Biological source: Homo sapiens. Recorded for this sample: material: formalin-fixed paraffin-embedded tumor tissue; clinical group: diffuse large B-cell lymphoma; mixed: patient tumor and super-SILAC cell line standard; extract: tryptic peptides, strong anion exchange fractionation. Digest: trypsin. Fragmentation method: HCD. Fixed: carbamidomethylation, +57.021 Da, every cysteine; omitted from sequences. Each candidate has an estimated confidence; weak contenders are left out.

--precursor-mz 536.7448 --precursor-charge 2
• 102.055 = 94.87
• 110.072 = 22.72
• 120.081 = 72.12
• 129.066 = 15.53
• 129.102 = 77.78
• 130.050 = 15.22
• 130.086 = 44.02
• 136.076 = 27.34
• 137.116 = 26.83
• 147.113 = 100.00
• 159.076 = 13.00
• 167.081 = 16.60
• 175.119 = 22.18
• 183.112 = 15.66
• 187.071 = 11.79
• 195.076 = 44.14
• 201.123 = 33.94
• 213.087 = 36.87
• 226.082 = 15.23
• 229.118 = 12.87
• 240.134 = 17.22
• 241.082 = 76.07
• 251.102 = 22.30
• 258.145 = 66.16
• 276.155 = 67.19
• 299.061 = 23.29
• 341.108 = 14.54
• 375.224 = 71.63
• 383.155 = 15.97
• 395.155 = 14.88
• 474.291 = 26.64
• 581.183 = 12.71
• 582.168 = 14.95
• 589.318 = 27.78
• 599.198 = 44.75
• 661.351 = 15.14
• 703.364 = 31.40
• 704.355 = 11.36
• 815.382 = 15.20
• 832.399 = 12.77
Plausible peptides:
  (pyro)-QEENDVVEK (99%)
Modifications: cyclisation to pyroglutamate on the N-terminus; Error: +2.8 ppm; Intensity explained: 66%; From protein: Sorting nexin-8 (SNX8, Q9Y5X2); Position in protein: 308-316; Precursor neutral mass: 1071.475 Da
Peaks accounted for: 147.113 (y1), 102.055 (imm(E)), 129.102 (y1-H2O), 241.082 (b2), 375.224 (y3), 276.155 (y2), 258.145 (y2-H2O), 599.198 (b5), 130.086 (y1-NH3), 213.087 (a2), 201.123 (int(VE-CO)), 703.364 (y6), 589.318 (y5), 474.291 (y4), 815.382 (y7-NH3), 582.168 (b5-NH3), 229.118 (int(VE)), 832.399 (y7), 581.183 (b5-H2O)